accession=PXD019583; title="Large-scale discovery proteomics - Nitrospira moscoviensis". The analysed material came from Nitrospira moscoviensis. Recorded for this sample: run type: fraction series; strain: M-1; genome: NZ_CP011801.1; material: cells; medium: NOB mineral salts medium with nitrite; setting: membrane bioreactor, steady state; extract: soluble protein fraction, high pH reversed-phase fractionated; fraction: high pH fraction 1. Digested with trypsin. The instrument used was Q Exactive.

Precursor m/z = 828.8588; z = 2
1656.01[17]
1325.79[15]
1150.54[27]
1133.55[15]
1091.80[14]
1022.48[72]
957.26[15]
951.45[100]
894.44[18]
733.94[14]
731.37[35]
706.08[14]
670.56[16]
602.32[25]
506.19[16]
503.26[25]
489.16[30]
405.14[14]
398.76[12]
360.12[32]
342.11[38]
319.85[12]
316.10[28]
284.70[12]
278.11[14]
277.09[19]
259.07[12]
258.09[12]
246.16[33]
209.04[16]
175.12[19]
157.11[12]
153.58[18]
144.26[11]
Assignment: ETM[+15.9949]EQAGYEVQEAR - 98%
Mods: oxidation on M3
Molecular formula: C67H105N19O28S
Calculated mass: 1655.7097 Da
Precursor mass error: -4.0 ppm
Matched intensity: 59%
Cleavages seen: 8 of 13
Protein: Signal transduction response regulator, receiver domain (NITMOv2_0172, A0A0K2G7M4)
Location: 19-32
Precursor neutral mass: 1655.703 Da
Labelled peaks: 951.45 [y8], 1022.48 [y9], 731.37 [y6], 246.16 [y2], 360.12 [b3-18], 489.16 [b4-18], 1150.54 [y10], 602.32 [y5], 503.26 [y4], 175.12 [y1], 277.09 [internal-M[+15.9949]E], 506.19 [internal-TM[+15.9949]EQ], 405.14 [internal-M[+15.9949]EQ], 157.11 [y1-18]